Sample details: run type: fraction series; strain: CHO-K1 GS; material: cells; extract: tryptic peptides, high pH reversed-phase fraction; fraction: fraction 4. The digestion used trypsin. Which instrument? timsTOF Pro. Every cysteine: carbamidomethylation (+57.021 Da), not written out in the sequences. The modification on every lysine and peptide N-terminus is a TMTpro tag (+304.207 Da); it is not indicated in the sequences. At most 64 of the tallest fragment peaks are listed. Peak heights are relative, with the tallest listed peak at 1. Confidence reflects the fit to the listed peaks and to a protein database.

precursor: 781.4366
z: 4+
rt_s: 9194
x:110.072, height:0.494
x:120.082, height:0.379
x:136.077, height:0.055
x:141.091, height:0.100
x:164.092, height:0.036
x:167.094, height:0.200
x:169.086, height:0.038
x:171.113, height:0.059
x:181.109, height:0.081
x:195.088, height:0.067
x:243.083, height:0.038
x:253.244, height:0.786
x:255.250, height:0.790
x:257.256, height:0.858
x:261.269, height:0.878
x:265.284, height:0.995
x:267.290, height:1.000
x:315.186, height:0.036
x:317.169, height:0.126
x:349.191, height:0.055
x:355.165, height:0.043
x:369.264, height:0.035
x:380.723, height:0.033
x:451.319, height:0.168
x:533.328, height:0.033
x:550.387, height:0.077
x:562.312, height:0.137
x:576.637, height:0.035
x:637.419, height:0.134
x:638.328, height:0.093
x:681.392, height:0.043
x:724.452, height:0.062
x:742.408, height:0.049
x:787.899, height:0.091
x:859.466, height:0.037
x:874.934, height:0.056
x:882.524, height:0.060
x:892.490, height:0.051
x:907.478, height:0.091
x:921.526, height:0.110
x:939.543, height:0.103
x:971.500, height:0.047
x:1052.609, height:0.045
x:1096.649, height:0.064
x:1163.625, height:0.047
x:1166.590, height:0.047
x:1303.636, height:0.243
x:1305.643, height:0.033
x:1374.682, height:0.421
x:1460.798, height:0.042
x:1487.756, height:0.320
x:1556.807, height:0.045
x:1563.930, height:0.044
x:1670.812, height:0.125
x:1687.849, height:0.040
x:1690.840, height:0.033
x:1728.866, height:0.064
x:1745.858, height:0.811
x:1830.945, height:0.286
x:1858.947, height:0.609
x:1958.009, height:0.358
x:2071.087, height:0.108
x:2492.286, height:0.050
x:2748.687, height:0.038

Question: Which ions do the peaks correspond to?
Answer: 451.319 is y1 +K | 550.387 is y2 +V | 637.419 is y3 +S | 724.452 is y4 +S | 882.524 is y6 +TG | 939.543 is y7 +G | 1052.609 is y8 +I | 562.312 is b3 +AAD | 907.478 is b6 +PTF | 1166.590 is b9 +AMG | 1303.636 is b10 +H | 1374.682 is b11 +A | 1487.756 is b12 +I | 787.899 is b13^2+ +S | 1745.858 is b15 +NG | 1858.947 is b16 +L | 1958.009 is b17 +V | 2071.087 is b18 +L | 921.526 is y7-18 | 742.408 is b5-18 | 1556.807 is b13-18 | 1670.812 is b14-18 | 1830.945 is a16 | 167.094 is int GH-28 | 171.113 is int GL | 195.088 is int GH | 110.072 is Imm-H | 120.082 is Imm-F

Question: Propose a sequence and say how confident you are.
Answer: AADPTFAMGHAISNGLVLIGTGSSVK
Chance of being right: 99%

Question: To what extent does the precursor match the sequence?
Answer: The error is +2.6 ppm relative to the theoretical m/z of 781.4346.

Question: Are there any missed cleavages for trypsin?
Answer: None were missed.